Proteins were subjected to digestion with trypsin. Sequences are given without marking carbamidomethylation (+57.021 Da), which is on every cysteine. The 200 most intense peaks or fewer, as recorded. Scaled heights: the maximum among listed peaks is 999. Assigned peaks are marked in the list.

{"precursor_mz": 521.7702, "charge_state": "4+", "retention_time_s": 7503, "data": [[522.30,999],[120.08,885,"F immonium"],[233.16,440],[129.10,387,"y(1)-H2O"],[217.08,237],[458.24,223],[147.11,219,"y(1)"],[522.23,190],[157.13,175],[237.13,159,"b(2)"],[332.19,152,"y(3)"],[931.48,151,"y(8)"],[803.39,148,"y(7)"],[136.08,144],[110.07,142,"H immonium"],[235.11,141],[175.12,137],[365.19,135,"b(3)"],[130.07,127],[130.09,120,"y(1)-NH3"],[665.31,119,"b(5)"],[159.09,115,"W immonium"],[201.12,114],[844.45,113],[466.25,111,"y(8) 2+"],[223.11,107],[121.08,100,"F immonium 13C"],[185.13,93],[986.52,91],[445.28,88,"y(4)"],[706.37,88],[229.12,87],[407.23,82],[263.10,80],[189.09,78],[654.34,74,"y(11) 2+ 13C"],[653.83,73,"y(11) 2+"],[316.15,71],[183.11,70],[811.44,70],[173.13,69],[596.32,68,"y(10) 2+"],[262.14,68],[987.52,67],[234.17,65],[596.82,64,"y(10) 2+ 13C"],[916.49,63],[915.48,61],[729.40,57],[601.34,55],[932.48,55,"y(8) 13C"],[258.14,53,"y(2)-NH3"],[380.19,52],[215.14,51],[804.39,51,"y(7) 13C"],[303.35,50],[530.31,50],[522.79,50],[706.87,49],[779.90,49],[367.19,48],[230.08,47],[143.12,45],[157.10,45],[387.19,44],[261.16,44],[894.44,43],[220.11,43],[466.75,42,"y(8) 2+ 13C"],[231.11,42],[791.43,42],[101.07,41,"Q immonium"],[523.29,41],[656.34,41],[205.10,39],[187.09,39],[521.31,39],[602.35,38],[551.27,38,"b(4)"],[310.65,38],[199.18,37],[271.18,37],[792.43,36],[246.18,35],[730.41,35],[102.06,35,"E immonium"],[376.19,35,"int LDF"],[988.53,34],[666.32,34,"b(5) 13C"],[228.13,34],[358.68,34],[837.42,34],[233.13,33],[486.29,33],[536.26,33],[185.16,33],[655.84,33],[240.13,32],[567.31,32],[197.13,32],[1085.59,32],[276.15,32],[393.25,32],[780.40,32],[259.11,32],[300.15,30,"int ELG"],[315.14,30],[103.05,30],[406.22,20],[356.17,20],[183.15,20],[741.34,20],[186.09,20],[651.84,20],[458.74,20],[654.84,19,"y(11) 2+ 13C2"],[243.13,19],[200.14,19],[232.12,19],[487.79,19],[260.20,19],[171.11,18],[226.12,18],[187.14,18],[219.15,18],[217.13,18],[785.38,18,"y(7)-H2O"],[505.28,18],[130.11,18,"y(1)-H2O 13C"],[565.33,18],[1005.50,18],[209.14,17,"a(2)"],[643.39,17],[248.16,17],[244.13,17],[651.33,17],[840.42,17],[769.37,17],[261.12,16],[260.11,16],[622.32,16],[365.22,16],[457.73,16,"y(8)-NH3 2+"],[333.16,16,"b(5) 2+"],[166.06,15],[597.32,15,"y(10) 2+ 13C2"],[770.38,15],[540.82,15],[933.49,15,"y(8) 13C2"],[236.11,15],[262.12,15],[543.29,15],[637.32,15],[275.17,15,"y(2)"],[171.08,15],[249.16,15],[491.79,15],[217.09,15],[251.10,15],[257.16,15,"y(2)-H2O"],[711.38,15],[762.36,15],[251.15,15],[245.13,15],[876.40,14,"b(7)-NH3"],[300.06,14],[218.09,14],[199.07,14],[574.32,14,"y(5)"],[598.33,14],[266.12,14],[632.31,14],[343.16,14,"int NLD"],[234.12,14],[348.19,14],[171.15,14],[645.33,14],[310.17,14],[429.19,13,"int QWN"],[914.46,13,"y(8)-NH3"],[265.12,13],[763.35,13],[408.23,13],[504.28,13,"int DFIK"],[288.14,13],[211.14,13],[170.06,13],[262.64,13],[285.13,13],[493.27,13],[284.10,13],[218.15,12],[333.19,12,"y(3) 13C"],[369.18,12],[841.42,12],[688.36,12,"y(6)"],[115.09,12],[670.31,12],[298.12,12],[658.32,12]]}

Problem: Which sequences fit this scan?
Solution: VHQWNLDFIKDNELGQK, probability 0.99
Looks chimeric with: FVSEIAWQAHFVK (3+, m/z 521.28): y(2) 246.18, y(3) 393.25, y(4) 530.31, y(5) 601.34, y(6) 729.40, y(7) 915.48, y(8) 986.52